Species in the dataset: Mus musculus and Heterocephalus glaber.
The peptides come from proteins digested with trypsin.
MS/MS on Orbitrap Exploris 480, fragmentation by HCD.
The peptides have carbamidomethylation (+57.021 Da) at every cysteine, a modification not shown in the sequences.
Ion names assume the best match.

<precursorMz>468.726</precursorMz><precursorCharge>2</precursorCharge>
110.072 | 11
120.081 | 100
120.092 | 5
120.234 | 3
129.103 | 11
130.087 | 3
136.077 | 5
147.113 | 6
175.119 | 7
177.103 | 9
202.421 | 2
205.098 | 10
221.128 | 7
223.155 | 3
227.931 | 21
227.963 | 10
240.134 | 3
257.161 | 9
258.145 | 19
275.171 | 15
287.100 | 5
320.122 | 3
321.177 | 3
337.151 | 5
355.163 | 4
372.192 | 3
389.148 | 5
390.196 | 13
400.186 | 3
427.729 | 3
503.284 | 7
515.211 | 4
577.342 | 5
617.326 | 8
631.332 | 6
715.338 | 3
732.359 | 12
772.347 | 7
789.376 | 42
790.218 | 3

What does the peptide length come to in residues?
8 residues long.

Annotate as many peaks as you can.
120.081 F immonium | 789.376 y7 | 258.145 y2-NH3 | 275.171 y2 | 390.196 y3 | 732.359 y6 | 129.103 y1-H2O | 205.098 b2 | 177.103 a2 | 257.161 y2-H2O | 617.326 y5 | 503.284 y4 | 772.347 y7-NH3 | 147.113 y1 | 287.100 int(GDN) | 130.087 y1-NH3 | 320.122 b3 | 400.186 int(GDNL) | 372.192 y3-H2O

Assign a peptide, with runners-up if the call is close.
FGDNLDQK (0.99)

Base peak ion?
Assignment for m/z 120.081: F immonium, i.e. the immonium ion of phenylalanine.

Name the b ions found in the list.
b2 and b3.

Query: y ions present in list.
y1, y2, y3, y4, y5, y6 and y7.